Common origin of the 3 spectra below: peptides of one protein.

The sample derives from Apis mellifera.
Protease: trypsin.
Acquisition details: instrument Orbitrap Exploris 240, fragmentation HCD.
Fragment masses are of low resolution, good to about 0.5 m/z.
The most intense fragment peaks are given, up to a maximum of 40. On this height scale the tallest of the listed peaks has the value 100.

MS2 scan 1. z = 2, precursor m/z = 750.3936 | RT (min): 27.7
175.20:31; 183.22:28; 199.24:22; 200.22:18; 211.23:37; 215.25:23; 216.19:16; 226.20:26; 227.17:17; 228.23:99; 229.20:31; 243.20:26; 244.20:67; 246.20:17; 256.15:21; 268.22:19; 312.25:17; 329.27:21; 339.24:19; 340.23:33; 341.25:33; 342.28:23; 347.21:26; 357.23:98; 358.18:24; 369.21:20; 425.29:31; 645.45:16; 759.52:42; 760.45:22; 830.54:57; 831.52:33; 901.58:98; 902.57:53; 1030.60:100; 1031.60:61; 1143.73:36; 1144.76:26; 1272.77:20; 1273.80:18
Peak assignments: 175.20 = y1 +R, 246.20 = y2 +A, 347.21 = y3 +T, 645.45 = y6 +NAL, 759.52 = y7 +N, 830.54 = y8 +A, 901.58 = y9 +A, 1030.60 = y10 +E, 1143.73 = y11 +L, 1272.77 = y12 +E, 228.23 = b2 +IN, 357.23 = b3 +E, 211.23 = b2-NH3, 339.24 = b3-H2O, 340.23 = b3-NH3, 329.27 = a3 or y3-H2O, 358.18 = b3+i, 760.45 = y7+i, 831.52 = y8+i, 902.57 = y9+i, 1031.60 = y10+i, 1144.76 = y11+i, 1273.80 = y12+i
Ranked matches:
1) INELEAANNALTAR (confident, 99%)

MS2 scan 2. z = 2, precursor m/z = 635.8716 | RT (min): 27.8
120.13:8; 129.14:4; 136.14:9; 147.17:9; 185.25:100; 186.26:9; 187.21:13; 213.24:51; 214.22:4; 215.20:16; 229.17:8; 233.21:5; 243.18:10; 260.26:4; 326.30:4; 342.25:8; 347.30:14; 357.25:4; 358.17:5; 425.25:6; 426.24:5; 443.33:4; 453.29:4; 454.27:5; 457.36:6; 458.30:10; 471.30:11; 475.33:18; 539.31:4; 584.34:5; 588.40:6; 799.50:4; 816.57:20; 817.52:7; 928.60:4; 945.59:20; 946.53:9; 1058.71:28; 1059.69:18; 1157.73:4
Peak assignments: 147.17 = y1 +K, 260.26 = y2 +L, 347.30 = y3 +S, 475.33 = y4 +Q, 588.40 = y5 +I, 816.57 = y7 +NN, 945.59 = y8 +E, 1058.71 = y9 +L, 1157.73 = y10 +V, 213.24 = b2 +IV, 326.30 = b3 +L, 129.14 = y1-H2O, 243.18 = y2-NH3, 457.36 = y4-H2O, 458.30 = y4-NH3, 799.50 = y7-NH3, 928.60 = y8-NH3, 185.25 = a2, 817.52 = y7+i, 946.53 = y8+i, 1059.69 = y9+i
Ranked matches:
1) IVLENNIQSLK (confident, 99%)

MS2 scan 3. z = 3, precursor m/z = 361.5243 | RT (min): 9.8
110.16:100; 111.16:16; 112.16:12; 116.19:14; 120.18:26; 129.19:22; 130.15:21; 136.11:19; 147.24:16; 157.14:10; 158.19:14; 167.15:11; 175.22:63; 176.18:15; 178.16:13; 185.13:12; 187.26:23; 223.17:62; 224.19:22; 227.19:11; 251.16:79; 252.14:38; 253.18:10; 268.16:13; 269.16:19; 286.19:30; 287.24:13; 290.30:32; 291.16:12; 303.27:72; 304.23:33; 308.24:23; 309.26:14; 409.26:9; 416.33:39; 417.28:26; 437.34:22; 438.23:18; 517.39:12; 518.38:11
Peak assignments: 175.22 = y1 +R, 303.27 = y2 +Q, 416.33 = y3 +L, 517.39 = y4 +T, 251.16 = b2 +HL, 308.24 = b3 +G, 437.34 = b4 +E, 157.14 = y1-H2O, 158.19 = y1-NH3, 223.17 = a2, 110.16 = imm H
Ranked matches:
1) HLGEETLQR (confident, 99%)

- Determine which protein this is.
  Lamin-C isoform X1 (LOC413222, A0A7M7IPV2).

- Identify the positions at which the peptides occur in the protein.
  HLGEETLQR (196-204), IVLENNIQSLK (205-215), INELEAANNALTAR (320-333).

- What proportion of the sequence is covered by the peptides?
  34 of its 633 residues (5%).